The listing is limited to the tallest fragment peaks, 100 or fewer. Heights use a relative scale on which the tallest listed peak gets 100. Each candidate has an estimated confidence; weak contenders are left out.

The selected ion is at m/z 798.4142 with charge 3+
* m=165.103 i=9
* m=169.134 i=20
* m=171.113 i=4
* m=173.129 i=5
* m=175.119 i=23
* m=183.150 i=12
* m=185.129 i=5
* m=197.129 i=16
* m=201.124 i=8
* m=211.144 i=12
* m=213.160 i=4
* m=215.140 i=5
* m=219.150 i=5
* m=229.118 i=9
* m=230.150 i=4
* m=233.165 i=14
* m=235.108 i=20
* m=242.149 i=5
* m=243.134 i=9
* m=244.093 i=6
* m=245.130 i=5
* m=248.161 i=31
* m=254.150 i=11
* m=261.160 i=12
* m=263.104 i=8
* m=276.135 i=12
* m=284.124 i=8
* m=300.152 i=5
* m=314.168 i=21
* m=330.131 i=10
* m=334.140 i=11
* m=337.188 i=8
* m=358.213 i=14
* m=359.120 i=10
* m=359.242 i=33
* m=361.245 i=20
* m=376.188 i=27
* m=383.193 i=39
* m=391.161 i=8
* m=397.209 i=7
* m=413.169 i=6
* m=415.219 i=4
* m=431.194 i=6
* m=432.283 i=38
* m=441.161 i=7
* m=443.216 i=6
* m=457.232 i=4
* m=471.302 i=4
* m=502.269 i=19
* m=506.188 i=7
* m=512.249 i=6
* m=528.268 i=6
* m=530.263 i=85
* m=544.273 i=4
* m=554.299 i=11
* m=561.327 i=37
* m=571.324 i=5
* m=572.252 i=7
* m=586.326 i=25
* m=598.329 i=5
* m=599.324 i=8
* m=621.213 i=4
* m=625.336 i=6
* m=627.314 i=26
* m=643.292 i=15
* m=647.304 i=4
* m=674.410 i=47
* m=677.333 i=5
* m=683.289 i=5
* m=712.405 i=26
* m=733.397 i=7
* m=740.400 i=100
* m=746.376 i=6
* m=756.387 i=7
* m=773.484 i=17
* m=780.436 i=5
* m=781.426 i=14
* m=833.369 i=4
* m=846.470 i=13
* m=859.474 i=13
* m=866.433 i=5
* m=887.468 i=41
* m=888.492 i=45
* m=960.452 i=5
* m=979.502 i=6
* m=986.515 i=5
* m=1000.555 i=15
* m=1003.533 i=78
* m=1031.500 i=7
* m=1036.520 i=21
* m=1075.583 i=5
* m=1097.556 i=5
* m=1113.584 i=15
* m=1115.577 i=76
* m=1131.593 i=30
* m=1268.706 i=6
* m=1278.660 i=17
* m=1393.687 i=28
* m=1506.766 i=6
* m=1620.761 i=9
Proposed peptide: PVGEFPIFLDFQDDVLEALTK (99%)
Modified residues: none
Calculated monoisotopic mass: 2392.2202 Da
Precursor error: +0.2 ppm
Explained intensity: 75%
Bond coverage: 17 of 20
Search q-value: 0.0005
Source protein: Polyribonucleotide nucleotidyltransferase (pnp, A0ABY3YWZ8)
Taxon: Streptomyces rimosus
Explained peaks: 248.161 [y2], 361.245 [y3], 432.283 [y4], 561.327 [y5], 674.410 [y6], 773.484 [y7], 1003.533 [y9], 502.269 [y9^2], 1131.593 [y10], 1278.660 [y11], 1393.687 [y12], 1506.766 [y13], 197.129 [b2], 254.150 [b3], 383.193 [b4], 530.263 [b5], 627.314 [b6], 740.400 [b7], 887.468 [b8], 1000.555 [b9], 1115.577 [b10], 1620.761 [b14], 230.150 [y2-H2O], 986.515 [y9-NH3], 1113.584 [y10-H2O], 512.249 [b5-H2O], 169.134 [a2], 599.324 [a6], 712.405 [a7], 859.474 [a8], 183.150 [internal PI-CO], 185.129 [internal AL], 201.124 [internal LD-CO], 211.144 [internal PI], 213.160 [internal VL], 215.140 [internal LT], 229.118 [internal LD], 233.165 [internal IF-CO], 235.108 [internal DF-CO], 243.134 [internal LE], 244.093 [internal QD], 245.130 [internal FP], 261.160 [internal IF], 263.104 [internal DF], 276.135 [internal FQ], 330.131 [internal DDV], 334.140 [internal GEF], 358.213 [internal FPI], 359.120 [internal QDD], 376.188 [internal FLD], 391.161 [internal DFQ], 415.219 [internal EALT], 431.194 [internal GEFP], 443.216 [internal DDVL], 457.232 [internal DVLE], 506.188 [internal DFQD], 586.326 [internal PIFLD], 733.397 [internal PIFLDF]

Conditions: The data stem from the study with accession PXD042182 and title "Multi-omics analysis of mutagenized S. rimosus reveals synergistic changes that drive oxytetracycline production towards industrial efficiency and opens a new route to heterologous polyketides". The sample originates from Streptomyces rimosus subsp. rimosus. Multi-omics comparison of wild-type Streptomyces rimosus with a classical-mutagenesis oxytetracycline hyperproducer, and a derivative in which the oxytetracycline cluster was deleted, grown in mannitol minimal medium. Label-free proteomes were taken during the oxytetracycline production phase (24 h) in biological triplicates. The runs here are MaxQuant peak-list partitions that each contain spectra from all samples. Recorded for this sample: material: cells. Proteolysis: trypsin. Spectra from Q Exactive HF. The software merged each recognised isotope cluster into one peak at charge 1.